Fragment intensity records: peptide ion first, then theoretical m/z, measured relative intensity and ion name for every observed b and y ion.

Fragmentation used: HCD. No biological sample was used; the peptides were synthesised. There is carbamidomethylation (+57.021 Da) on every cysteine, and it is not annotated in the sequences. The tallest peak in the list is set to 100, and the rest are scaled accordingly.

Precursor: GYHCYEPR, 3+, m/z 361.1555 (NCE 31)
136.589[6] = y2++
175.119[37] = y1
272.172[100] = y2
358.151[9] = b3
401.214[7] = y3
431.187[10] = y6++
518.182[8] = b4
564.278[4] = y4
681.245[3] = b5
724.308[10] = y5

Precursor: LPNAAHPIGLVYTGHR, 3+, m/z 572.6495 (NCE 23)
175.119[9] = y1
211.144[24] = b2
235.627[3] = y4++
302.664[3] = b6++
317.159[22] = y5++
325.187[8] = b3
351.190[10] = b7++
366.693[15] = y6++
369.199[22] = y3
396.224[4] = b4
407.732[40] = b8++
436.243[30] = b9++
467.261[7] = b5
470.247[41] = y4
492.785[43] = b10++
542.319[63] = b11++
556.814[59] = y10++
604.320[33] = b6
623.851[12] = b12++
625.344[12] = y11++
633.310[81] = y5
660.862[14] = y12++
696.381[16] = y13++
701.373[3] = b7
732.379[31] = y6
753.402[100] = y14++
771.415[4] = b15++
801.929[85] = y15++
845.463[7] = y7
871.478[8] = b9
902.484[44] = y8
984.562[22] = b10
1083.631[14] = b11
1112.621[7] = y10

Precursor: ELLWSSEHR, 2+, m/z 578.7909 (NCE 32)
175.119[13] = y1
243.134[60] = b2
308.146[2] = y5++
312.178[20] = y2
356.218[9] = b3
401.186[11] = y6++
441.220[4] = y3
457.728[11] = y7++
514.270[2] = y8++
528.253[20] = y4
542.297[2] = b4
615.284[100] = y5
801.364[94] = y6
914.448[38] = y7
1027.532[1] = y8

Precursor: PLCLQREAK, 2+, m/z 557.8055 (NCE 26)
147.113[25] = y1
211.144[39] = b2
218.150[39] = y2
347.193[2] = y3
371.175[27] = b3
449.234[10] = b7++
452.737[50] = y7++
484.259[4] = b4
484.753[24] = b8++
503.294[15] = y4
509.279[42] = y8++
612.317[3] = b5
631.352[23] = y5
744.436[33] = y6
897.461[46] = b7
904.467[100] = y7
968.498[29] = b8
1017.551[23] = y8

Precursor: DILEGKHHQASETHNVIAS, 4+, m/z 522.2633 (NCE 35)
106.050[65] = y1
177.087[20] = y2
229.118[23] = b2
342.202[6] = b3
465.743[4] = b8++
471.245[3] = b4
520.262[1] = y14+++
528.266[4] = b5
528.590[26] = b14+++
529.773[5] = b9++
565.291[3] = b10++
566.605[100] = b15+++
599.627[24] = b16+++
608.807[1] = b11++
637.322[2] = b17+++
673.328[3] = b12++
715.842[2] = y13++
723.852[8] = b13++
792.382[10] = b14++
849.403[5] = b15++
898.937[2] = b16++